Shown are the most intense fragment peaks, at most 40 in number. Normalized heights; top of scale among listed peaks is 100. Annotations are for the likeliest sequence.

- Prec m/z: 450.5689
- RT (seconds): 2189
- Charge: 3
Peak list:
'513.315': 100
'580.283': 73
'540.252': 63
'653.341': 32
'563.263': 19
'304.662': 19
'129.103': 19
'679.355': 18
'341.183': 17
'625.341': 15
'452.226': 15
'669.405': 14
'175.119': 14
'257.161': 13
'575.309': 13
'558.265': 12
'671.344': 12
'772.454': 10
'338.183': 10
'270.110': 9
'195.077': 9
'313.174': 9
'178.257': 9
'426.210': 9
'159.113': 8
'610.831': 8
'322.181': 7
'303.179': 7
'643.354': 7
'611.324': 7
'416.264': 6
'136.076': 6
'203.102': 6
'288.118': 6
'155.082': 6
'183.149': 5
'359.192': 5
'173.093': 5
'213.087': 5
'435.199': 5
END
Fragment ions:
175.119 y1 +R
338.183 y2 +Y
452.226 y3 +N
580.283 y4 +Q
679.355 y5 +V
575.309 y9++
610.831 y10++ +A
288.118 b3 +EAS
558.265 b5 +RN
671.344 b6 +I
435.199 y3-NH3
563.263 y4-NH3
270.110 b3-H2O
426.210 b4-H2O
540.252 b5-H2O
653.341 b6-H2O
173.093 a2
643.354 a6
136.076 imm Y
Rank 1: EASRNIVQNYR, 99%
Modified residues: none
Backbone bonds with an ion: 9 of 10
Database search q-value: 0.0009
Observed mass: 1348.685 Da
Residues the ladder does not order: R4-N5

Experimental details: Organism: Homo sapiens. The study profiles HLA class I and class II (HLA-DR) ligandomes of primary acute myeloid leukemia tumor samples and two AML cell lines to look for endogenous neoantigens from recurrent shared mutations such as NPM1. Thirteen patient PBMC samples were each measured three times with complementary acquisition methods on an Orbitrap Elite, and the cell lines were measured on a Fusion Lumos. Conditions of this sample: clinical group: acute myeloid leukemia; extract: HLA-bound peptides (immunoprecipitation). The peptides under study were measured in the absence of a protease digestion step. The fragmentation method was HCD.